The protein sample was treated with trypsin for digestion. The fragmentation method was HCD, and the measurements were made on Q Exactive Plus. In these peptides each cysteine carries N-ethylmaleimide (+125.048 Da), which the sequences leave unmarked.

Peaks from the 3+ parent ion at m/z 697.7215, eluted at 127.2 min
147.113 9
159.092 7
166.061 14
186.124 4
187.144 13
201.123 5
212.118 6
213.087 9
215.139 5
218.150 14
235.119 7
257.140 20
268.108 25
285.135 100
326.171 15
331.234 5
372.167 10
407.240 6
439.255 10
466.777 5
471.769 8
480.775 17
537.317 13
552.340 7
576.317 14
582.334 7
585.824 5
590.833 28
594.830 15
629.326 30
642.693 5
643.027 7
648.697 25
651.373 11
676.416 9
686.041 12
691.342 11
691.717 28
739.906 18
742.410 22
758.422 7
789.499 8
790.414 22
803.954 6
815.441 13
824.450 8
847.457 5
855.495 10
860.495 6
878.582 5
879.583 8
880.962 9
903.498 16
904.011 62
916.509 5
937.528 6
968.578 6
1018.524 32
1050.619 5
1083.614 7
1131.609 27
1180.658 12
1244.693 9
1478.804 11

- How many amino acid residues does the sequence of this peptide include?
  The peptide is 18 residues long.

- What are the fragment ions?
  * 147.11 = y1
* 201.12 = y2-NH3
* 218.15 = y2
* 235.12 = internal PH
* 257.14 = a2
* 285.14 = b2
* 331.23 = y3
* 372.17 = b3
* 471.77 = b8-H2O++
* 480.78 = b8++
* 537.32 = b9++
* 576.32 = y5
* 585.82 = b10-H2O++
* 594.83 = b10++
* 648.70 = y17+++
* 651.37 = b11++
* 691.34 = y6
* 691.72 = p-H2O+++
* 739.91 = y13++
* 758.42 = b13++
* 790.41 = y7
* 803.95 = y14++
* 815.44 = b14++
* 847.46 = b7
* 860.50 = y15++
* 880.96 = b15++
* 903.50 = y8
* 904.01 = y16++
* 1018.52 = y9
* 1131.61 = y10
* 1244.69 = y11
* 1478.80 = y13

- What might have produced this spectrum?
  1. FHSLKPHLLDIVDNMLAK | near certain
Looks chimeric with: TLPDLILPVEER (2+, m/z 697.90): b2 215.14, y5 629.33, y6 742.41, y7 855.50, y8 968.58, y10 1180.66